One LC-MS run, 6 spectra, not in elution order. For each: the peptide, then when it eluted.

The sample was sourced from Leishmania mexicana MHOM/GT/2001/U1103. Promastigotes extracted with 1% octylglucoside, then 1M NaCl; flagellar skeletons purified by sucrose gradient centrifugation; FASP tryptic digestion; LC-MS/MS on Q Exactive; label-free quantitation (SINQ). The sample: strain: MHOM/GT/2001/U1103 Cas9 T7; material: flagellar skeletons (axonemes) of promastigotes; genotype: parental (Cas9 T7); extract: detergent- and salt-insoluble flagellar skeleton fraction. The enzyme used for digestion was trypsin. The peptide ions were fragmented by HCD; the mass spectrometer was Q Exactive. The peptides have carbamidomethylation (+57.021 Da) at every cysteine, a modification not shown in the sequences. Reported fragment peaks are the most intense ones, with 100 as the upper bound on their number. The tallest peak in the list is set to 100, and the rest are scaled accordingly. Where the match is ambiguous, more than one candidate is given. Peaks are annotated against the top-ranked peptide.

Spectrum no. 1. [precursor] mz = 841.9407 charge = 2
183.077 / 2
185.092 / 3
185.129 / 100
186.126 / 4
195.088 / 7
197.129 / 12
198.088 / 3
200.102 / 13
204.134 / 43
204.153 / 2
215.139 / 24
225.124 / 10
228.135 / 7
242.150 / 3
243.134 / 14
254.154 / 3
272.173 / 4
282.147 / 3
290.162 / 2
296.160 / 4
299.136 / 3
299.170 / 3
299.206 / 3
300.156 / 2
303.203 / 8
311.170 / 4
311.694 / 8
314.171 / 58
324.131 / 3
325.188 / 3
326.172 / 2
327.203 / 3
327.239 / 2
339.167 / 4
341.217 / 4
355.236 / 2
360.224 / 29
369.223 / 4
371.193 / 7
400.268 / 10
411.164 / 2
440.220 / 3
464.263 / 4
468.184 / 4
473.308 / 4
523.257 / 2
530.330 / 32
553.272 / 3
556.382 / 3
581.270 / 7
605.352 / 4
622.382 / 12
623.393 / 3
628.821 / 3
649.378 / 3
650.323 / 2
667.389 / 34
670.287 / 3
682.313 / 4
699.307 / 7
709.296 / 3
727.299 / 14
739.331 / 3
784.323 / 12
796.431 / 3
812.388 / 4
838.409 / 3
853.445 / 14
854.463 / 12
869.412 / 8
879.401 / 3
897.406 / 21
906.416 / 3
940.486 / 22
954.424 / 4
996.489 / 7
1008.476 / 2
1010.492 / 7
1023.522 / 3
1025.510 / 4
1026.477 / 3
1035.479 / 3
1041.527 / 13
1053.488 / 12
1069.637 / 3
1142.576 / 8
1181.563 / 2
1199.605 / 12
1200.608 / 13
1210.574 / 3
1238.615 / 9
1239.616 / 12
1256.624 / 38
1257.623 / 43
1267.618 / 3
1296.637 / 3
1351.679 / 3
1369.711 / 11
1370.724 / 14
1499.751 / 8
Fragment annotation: {"y2": 204.13, "y3": 303.20, "y4": 360.22, "y5": 473.31, "y6": 530.33, "y7": 667.39, "y8": 796.43, "y9": 853.45, "y10": 940.49, "y11": 1041.53, "y12": 1142.58, "y13": 1199.61, "y14": 1256.62, "y14++": 628.82, "y15": 1369.71, "b2": 185.13, "b3": 314.17, "b13": 1210.57, "y2-H2O": 186.13, "y11-H2O": 1023.52, "y14-H2O": 1238.62, "b3-H2O": 296.16, "int. HG": 195.09, "int. IE-CO": 215.14, "int. IE-H2O": 225.12, "int. LGG": 228.14, "int. IE": 243.13, "int. ELG-H2O": 282.15, "int. ELG": 300.16, "int. GEH": 324.13, "int. GIGV": 327.20, "int. SGEH": 411.16, "y13 iso1": 1200.61, "y14-H2O iso1": 1239.62, "y14 iso1": 1257.62, "y15 iso1": 1370.72}
First choice: AIELGGTTSGEHGIGVGK
How sure: almost certain
RT: 35.5 min

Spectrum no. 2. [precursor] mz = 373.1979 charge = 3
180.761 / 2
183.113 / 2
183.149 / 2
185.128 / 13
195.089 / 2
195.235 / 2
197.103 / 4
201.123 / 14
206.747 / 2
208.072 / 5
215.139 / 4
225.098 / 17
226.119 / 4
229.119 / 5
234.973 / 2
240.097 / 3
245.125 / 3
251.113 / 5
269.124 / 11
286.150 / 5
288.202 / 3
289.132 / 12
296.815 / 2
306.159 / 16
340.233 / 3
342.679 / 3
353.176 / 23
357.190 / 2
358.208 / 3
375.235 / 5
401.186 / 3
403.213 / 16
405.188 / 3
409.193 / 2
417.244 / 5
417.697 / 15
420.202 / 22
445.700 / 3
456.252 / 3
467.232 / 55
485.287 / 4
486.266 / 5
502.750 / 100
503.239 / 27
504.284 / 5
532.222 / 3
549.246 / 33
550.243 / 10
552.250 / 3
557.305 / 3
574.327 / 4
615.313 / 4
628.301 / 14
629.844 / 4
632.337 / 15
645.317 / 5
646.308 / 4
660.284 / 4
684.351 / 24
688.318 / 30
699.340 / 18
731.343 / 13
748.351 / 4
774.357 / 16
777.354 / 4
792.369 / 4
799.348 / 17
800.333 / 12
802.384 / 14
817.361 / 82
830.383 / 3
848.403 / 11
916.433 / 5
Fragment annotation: {"y2": 306.16, "y3": 420.20, "y4": 549.25, "y5++": 353.18, "y6++": 417.70, "y7++": 467.23, "y8++": 502.75, "b2": 185.13, "y2-NH3": 289.13, "y4-NH3": 532.22, "y5-NH3": 688.32, "y6-NH3": 817.36, "y7-NH3": 916.43, "int. VE-CO": 201.12, "int. VE": 229.12, "int. ER": 286.15}
First choice: LAVERENMR
How sure: almost certain
RT: 19.5 min

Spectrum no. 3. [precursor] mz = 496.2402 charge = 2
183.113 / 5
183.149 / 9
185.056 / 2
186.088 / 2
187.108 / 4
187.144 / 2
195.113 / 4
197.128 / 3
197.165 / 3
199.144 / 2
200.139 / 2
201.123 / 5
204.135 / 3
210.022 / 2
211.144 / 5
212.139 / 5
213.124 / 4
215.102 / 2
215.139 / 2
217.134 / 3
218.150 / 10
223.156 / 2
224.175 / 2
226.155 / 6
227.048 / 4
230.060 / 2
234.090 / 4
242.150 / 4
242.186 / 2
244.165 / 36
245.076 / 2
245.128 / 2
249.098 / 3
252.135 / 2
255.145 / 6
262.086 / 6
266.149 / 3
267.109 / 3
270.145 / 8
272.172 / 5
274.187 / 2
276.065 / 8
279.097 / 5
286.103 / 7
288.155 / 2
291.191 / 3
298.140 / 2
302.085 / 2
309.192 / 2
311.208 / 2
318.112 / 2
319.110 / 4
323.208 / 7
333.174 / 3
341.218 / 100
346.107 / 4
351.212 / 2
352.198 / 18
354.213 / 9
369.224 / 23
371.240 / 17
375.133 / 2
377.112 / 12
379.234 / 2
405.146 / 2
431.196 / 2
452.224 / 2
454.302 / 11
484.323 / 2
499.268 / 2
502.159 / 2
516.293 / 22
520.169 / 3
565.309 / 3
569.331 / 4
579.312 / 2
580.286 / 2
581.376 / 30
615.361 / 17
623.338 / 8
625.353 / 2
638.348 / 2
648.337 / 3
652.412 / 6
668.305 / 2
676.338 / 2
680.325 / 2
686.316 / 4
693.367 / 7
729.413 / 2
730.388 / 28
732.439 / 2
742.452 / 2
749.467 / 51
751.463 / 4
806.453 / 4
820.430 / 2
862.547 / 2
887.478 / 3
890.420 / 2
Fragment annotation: {"y2": 272.17, "y3": 369.22, "y4": 516.29, "y5": 615.36, "y6": 730.39, "y7": 890.42, "b2": 262.09, "b3": 377.11, "y2-NH3": 255.15, "y3-H2O": 351.21, "y3-NH3": 352.20, "y4-NH3": 499.27, "a2": 234.09, "int. CDV": 375.13}
First choice: TCDVFPPR
How sure: highly likely
Probable co-eluting peptide: KIPAPIPVR (2+, m/z 495.83): b2 242.19, y2 274.19, y3 371.24, y4 484.32, y5 581.38, y6 652.41, y7 749.47, y8 862.55
RT: 34.7 min

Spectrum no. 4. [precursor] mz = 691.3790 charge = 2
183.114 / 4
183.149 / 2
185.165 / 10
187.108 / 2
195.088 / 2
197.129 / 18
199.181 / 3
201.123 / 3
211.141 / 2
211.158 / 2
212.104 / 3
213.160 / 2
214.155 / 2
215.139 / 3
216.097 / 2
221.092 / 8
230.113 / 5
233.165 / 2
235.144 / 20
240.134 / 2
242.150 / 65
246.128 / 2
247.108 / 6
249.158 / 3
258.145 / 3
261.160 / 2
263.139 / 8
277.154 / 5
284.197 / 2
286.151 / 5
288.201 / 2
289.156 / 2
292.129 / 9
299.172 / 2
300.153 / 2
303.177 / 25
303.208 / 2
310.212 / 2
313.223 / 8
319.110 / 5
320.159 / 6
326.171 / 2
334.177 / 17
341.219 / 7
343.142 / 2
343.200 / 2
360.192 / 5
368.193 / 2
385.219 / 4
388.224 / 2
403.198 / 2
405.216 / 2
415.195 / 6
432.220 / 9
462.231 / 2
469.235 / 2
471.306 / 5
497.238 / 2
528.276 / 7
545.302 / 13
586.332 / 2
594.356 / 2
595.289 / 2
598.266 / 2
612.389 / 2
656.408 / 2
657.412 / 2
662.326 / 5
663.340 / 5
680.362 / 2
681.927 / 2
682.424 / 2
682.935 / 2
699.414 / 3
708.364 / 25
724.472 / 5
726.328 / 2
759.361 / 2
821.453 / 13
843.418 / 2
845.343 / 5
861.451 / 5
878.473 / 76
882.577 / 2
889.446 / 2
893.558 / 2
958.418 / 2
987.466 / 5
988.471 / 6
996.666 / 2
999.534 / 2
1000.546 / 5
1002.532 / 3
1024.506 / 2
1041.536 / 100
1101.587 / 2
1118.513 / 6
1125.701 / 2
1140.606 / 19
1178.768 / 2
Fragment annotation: {"y3": 303.18, "y4": 432.22, "y5": 545.30, "y6": 708.36, "y7": 821.45, "y8": 878.47, "y9": 1041.54, "y10": 1140.61, "b3": 242.15, "b4": 341.22, "y3-NH3": 286.15, "y4-NH3": 415.20, "y5-NH3": 528.28, "y8-NH3": 861.45, "y9-NH3": 1024.51, "a3": 214.16, "a4": 313.22, "int. LV-CO": 185.17, "int. LV": 213.16, "int. YG": 221.09, "int. VY-CO": 235.14, "int. LY-CO": 249.16, "int. VY": 263.14, "int. LY": 277.15, "int. ALV": 284.20, "int. LEG": 300.15, "int. VYG": 320.16, "int. YGL": 334.18, "int. YGLY": 497.24}
First choice: GALVYGLYLEGAR
How sure: almost certain
Probable co-eluting peptide: RVEILLPAVTLR (2+, m/z 690.44): y2 288.20, b3 385.22, y6 656.41, b6 724.47, y8 882.58
RT: 61.5 min

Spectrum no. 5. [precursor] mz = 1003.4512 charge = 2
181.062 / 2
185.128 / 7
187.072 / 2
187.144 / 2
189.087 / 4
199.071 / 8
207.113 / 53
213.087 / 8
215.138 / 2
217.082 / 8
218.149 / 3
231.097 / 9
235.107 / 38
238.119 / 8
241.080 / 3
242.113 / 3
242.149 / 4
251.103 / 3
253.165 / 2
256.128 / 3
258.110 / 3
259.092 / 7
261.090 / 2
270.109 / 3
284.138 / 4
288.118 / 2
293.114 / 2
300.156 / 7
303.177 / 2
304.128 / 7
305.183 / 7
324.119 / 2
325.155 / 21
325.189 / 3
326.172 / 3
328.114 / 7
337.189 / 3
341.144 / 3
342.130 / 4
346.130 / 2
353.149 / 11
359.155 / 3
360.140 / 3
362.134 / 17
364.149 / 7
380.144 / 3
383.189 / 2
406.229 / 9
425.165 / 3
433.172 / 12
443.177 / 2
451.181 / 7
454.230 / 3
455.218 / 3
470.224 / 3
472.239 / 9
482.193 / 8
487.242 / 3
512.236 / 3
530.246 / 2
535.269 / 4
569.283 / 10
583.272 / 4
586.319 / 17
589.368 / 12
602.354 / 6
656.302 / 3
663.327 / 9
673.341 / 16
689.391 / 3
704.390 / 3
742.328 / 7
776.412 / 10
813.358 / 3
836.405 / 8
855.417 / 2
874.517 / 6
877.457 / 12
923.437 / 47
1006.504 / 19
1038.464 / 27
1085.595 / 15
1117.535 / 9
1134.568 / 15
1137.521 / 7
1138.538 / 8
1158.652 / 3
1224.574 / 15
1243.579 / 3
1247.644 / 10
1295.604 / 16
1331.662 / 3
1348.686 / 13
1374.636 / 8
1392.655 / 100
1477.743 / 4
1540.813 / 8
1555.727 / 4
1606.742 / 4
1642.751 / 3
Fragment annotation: {"y2": 303.18, "y5": 673.34, "y6": 836.41, "y7": 923.44, "y8": 1038.46, "y9": 1137.52, "y10": 1224.57, "y11": 1295.60, "y12": 1392.66, "y13": 1555.73, "y14": 1642.75, "b2": 235.11, "b3": 364.15, "b4": 451.18, "y4-NH3": 569.28, "y12-H2O": 1374.64, "y14-NH3++": 813.36, "b4-H2O": 433.17, "a2": 207.11, "int. ES-CO": 189.09, "int. ES-H2O": 199.07, "int. ES": 217.08, "int. PAS-H2O": 238.12, "int. SY": 251.10, "int. PAS": 256.13, "int. PW": 284.14, "int. YE": 293.11, "int. YES-H2O": 362.13, "int. YES": 380.14, "int. PASVD": 470.22}
First choice: AYESYPASVDSYSPWQR
How sure: almost certain
Probable co-eluting peptide: LADTEETLQETLQETSAK (2+, m/z 1003.99): b2 185.13, y2 218.15, b3 300.16, y3 305.18, y4 406.23, b5 530.25, y5 535.27, y6 663.33, y7 776.41, y8 877.46, y9 1006.50, y10 1134.57, y11 1247.64, y13 1477.74
RT: 52.2 min

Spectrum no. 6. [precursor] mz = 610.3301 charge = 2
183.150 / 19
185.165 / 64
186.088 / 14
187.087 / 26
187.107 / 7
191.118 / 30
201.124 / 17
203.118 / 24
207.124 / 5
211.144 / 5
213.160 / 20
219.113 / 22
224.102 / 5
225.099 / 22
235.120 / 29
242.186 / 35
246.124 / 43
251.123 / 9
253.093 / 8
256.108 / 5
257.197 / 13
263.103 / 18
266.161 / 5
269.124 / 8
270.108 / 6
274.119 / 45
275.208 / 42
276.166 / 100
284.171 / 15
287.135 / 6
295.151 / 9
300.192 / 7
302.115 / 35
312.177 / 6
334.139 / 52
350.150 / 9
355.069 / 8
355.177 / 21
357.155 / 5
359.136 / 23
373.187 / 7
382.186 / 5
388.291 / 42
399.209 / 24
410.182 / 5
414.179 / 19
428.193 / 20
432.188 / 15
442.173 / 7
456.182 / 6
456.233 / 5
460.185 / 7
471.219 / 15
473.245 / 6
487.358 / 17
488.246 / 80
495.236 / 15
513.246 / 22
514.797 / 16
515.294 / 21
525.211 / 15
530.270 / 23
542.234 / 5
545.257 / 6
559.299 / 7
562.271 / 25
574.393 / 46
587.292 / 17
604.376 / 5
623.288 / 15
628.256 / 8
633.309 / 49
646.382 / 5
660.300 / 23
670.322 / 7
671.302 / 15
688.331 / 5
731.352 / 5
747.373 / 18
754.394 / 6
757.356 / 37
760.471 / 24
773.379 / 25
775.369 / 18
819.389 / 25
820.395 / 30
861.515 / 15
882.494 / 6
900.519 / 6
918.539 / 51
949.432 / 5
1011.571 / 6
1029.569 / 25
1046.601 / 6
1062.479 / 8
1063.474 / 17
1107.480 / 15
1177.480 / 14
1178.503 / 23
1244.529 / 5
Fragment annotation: {"y2": 275.21, "y3": 388.29, "y4": 487.36, "y5": 574.39, "y6": 760.47, "y7": 861.52, "y8": 918.54, "y9": 1046.60, "b2": 302.12, "b3": 359.14, "b4": 460.19, "y2-H2O": 257.20, "y8-H2O": 900.52, "y9-NH3": 1029.57, "y9-H2O++": 514.80, "y9-NH3++": 515.29, "b4-H2O": 442.17, "b5-H2O": 628.26, "a2": 274.12, "a4": 432.19, "int. QGT-H2O": 269.12, "int. QGT": 287.14, "int. SVL": 300.19, "int. WSV-H2O": 355.18, "int. WSV": 373.19}
First choice: (+42.01)-MQGTWSVLKK
How sure: almost certain
Probable co-eluting peptide: RSGTAGGTSIPLPHDFMDDLSHK (4+, m/z 610.55): y2 284.17, b5 473.25, b6 530.27, b7 587.29, b8 688.33, b9 775.37, y9 1107.48, y10 1244.53
RT: 52.8 min